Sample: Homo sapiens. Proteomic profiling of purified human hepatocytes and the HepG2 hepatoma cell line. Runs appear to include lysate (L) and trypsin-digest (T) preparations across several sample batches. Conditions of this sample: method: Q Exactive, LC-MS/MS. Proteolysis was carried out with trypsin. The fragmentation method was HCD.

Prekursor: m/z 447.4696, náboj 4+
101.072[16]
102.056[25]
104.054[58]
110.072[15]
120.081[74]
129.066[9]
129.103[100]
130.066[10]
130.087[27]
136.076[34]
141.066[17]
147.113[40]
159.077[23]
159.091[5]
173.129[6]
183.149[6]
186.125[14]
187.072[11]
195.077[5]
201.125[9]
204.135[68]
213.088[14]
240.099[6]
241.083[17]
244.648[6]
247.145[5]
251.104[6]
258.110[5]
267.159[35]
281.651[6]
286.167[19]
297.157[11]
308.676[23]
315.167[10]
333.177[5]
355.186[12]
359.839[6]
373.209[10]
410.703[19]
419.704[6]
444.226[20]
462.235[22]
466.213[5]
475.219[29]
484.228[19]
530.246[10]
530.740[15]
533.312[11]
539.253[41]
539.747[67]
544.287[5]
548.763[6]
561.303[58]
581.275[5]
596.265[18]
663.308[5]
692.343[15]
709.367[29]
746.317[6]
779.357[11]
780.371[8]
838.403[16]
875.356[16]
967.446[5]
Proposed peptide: GEKFVMQEEFSRDGK
Probability correct: 99%
Elemental formula: C77H119N21O26S
Bonds covered: 12 of 14
From protein: Protein disulfide-isomerase A3 (PDIA3, P30101)
Protein positions: 333-347
Organism: Homo sapiens
Observed mass: 1785.849 Da
Order taken from the database: G1-E2, R12-D13
Explained peaks: 129.103 y1-H2O, 120.081 imm. F, 204.135 y2, 539.747 b9^2, 104.054 imm. M, 561.303 b5, 539.253 y9-H2O^2, 147.113 y1, 475.219 b8^2, 709.367 y6, 130.087 y1-NH3, 102.056 imm. E, 159.077 a2, 462.235 b4, 444.226 b4-H2O, 410.703 b7^2, 484.228 y8^2, 101.072 imm. Q, 838.403 y7, 530.740 b9-H2O^2, 692.343 b6, 186.125 y2-H2O, 355.186 y6^2, 297.157 b3-H2O, 533.312 a5, 187.072 b2, 315.167 b3, 281.651 y5^2, 419.704 y7^2, 240.099 int. QE-H2O, 159.091 y4^3, 466.213 b8-H2O^2, 544.287 b5-NH3, 663.308 y11^2, 258.110 int. QE, 967.446 y8, 247.145 int. FV